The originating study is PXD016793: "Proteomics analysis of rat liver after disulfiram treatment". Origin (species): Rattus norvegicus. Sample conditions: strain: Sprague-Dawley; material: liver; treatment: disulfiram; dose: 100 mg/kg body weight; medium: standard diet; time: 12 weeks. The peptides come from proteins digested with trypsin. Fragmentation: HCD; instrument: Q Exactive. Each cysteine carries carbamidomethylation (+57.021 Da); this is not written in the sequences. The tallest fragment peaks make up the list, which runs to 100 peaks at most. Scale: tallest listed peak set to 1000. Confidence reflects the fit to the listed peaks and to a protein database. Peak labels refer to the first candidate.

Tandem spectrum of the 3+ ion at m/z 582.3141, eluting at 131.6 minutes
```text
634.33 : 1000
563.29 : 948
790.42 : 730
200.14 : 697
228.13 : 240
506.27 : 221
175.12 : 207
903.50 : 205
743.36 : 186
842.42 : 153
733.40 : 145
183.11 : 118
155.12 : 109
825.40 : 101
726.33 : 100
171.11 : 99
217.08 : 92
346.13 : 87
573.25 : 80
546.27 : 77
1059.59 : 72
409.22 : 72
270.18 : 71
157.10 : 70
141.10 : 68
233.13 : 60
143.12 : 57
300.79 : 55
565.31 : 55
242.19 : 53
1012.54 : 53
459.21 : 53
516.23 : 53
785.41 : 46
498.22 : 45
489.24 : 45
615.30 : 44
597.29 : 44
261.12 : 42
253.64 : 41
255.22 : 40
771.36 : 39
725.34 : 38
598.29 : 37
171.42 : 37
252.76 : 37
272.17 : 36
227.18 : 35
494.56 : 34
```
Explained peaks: y1 175.12, y3 409.22, y4 506.27, y4^2+ 253.64, y5 563.29, y6 634.33, y7 733.40, y8 790.42, y9 903.50, y11 1059.59, b2 228.13, b5 573.25, b7 743.36, b8 842.42, y4-NH3 489.24, y5-NH3 546.27, b7-H2O 725.34, b7-NH3 726.33, b8-NH3 825.40, a2 200.14, internal LG-CO 143.12, internal GV 157.10, internal LG 171.11, internal TD 217.08, internal PY-CO 233.13, internal PY 261.12, internal LGV 270.18, internal TDE 346.13, internal ITDE 459.21
Candidates, best first: {"NITDELGVLGVAGPYAR": "secure, 99%"}
Chemical formula: C77H125N21O25
Calculated monoisotopic mass: 1743.9155 Da
Explained intensity: 85%
Bond coverage: 12 of 16
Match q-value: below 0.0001
Protein's organism: Rattus norvegicus
Precursor neutral mass: 1743.920 Da
Residues whose order the peaks leave open: N1-I2, T3-E5, Y15-A16